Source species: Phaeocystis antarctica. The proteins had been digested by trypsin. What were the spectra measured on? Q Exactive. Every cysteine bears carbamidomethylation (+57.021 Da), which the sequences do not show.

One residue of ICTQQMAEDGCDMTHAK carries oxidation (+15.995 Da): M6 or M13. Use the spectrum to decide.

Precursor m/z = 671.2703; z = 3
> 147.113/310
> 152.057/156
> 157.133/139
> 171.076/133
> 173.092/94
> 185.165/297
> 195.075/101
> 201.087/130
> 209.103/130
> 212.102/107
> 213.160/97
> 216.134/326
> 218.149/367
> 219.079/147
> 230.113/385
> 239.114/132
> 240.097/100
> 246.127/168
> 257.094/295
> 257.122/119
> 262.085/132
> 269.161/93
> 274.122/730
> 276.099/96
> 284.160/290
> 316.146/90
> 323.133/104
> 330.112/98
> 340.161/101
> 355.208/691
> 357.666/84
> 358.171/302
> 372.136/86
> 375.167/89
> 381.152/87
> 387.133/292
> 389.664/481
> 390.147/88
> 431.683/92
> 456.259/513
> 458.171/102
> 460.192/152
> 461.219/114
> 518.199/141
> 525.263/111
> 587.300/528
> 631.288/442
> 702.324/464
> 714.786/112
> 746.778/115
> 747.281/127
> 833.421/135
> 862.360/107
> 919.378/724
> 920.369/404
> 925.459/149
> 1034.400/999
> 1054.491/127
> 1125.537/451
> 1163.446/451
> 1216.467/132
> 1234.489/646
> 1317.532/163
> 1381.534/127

So it is M6: ICTQQM[Oxidation]AEDGCDMTHAK. Ion evidence (y8 at 919.378, y9 at 1034.400 and y11 at 1234.489) fits M6, not M13.

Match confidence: 99%
Assigned peaks:
147.113: y1
173.092: internal AE-CO
201.087: internal AE
209.103: internal HA
212.102: internal TQ-H2O
218.149: y2
219.079: internal M[Oxidation]A
230.113: internal TQ
239.114: internal TH
246.127: a2
262.085: internal CT
274.122: b2
276.099: internal QM[Oxidation]
340.161: internal TQQ-H2O
355.208: y3
358.171: internal TQQ
372.136: internal CTQ-H2O
375.167: b3
390.147: internal CTQ
431.683: y7 2+
456.259: y4
460.192: y8 2+
587.300: y5
631.288: b5
702.324: y6
746.778: y13-NH3 2+
747.281: y13-NH3 2+ isotope
862.360: y7
919.378: y8
1034.400: y9
1163.446: y10
1216.467: y11-H2O
1234.489: y11
1381.534: y12